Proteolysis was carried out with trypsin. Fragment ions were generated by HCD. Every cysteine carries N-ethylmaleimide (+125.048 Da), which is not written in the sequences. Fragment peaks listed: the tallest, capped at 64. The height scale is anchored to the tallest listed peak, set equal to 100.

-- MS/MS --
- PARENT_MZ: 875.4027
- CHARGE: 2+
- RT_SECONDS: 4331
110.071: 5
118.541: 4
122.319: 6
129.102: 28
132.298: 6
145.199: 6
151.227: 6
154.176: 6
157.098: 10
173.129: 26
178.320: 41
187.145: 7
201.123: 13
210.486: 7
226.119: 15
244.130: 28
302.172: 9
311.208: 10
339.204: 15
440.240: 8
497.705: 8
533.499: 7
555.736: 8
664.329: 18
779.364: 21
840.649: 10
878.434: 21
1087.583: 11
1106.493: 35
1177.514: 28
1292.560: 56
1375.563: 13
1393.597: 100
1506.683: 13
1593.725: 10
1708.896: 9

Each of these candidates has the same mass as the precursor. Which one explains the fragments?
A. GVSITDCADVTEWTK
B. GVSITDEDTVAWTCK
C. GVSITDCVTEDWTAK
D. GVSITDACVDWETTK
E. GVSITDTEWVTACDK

Option D.

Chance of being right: 0.99
What each peak is:
| m/z | ion |
|---|---|
| 129.102 | a2 |
| 157.098 | b2 |
| 173.129 | internal-SI-28 |
| 201.123 | internal-SI |
| 226.119 | b3-18 |
| 244.130 | b3 |
| 302.172 | internal-SIT |
| 339.204 | b4-18 |
| 664.329 | y5 |
| 779.364 | y6 |
| 878.434 | y7 |
| 1106.493 | y8 |
| 1177.514 | y9 |
| 1292.560 | y10 |
| 1375.563 | y11-18 |
| 1393.597 | y11 |
| 1506.683 | y12 |
| 1593.725 | y13 |